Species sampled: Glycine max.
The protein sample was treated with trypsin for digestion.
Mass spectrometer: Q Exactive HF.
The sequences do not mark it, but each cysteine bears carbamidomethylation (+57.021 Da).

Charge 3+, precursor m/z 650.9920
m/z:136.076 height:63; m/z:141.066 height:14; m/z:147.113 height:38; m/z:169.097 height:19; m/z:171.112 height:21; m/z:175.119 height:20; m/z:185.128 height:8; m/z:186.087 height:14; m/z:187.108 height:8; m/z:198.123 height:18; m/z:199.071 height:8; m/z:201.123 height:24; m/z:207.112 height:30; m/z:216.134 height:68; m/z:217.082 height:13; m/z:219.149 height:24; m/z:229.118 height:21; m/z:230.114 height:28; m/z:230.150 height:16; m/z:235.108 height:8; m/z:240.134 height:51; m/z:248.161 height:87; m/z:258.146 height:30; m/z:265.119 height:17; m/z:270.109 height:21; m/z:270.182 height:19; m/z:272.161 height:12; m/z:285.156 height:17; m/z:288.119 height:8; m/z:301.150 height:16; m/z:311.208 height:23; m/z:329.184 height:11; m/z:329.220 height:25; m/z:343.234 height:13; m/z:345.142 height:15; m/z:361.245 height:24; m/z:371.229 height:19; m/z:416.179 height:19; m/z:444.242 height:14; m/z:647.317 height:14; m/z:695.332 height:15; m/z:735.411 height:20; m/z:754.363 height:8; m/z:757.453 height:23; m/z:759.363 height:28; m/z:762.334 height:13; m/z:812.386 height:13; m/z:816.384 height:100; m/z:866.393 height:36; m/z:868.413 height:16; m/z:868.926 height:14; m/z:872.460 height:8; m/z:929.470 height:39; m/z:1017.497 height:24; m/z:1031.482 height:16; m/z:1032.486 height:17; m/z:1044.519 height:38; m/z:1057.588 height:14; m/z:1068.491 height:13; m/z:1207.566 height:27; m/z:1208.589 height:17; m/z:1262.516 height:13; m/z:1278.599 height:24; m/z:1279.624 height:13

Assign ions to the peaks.
| m/z | ion |
|---|---|
| 147.113 | y1 |
| 248.161 | y2 |
| 361.245 | y3 |
| 735.411 | y6 |
| 872.460 | y7 |
| 1044.519 | y9 |
| 1207.566 | y10 |
| 1278.599 | y11 |
| 754.363 | y13^2 |
| 868.413 | y15^2 |
| 216.134 | b2 |
| 329.220 | b3 |
| 444.242 | b4 |
| 230.150 | y2-H2O |
| 343.234 | y3-H2O |
| 695.332 | y12-NH3^2 |
| 198.123 | b2-H2O |
| 311.208 | b3-H2O |
| 301.150 | internal TQA |
| 345.142 | internal DTQ |
| 416.179 | internal DTQA |
| 136.076 | imm. Y |

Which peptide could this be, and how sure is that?
SKLDTQAYGDHTCIITK - 99%

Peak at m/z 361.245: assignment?
m/z 361.245 is due to y3, that is, the last 3 residues (ITK), charge 1+.